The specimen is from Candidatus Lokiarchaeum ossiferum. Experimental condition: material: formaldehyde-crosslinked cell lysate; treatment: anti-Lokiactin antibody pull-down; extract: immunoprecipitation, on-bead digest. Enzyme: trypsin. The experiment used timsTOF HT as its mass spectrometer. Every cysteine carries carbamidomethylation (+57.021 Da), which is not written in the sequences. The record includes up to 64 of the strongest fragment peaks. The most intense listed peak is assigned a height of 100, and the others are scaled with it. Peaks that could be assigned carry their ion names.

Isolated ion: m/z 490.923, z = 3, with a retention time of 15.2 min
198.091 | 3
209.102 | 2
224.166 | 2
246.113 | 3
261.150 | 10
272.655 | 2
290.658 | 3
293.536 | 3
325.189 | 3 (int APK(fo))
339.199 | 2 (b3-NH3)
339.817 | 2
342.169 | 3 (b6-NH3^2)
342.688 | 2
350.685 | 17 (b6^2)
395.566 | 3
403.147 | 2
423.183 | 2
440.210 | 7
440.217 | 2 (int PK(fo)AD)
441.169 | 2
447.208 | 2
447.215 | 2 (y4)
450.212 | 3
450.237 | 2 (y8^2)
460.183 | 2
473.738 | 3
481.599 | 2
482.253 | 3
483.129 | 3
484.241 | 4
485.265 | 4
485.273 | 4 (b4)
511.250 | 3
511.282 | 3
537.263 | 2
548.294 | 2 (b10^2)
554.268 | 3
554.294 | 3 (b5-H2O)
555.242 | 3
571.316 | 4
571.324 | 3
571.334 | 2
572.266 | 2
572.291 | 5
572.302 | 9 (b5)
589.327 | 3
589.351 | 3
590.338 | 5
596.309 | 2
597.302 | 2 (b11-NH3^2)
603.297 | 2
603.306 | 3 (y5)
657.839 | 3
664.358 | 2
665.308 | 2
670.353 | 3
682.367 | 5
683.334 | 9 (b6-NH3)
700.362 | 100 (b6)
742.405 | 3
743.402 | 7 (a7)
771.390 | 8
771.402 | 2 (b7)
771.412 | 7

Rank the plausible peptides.
KLNESQAPK(fo)ADNK 0.85; alternatively something else 0.15

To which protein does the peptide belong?
Immunoglobulin G-binding protein A (spa, P38507, Staphylococcus aureus), residues 203 to 215.

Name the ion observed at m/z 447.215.
The peak at m/z 447.215 comes from y4, that is, the last 4 residues (ADNK), charge 1+.

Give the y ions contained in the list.
y4, y5 and y8.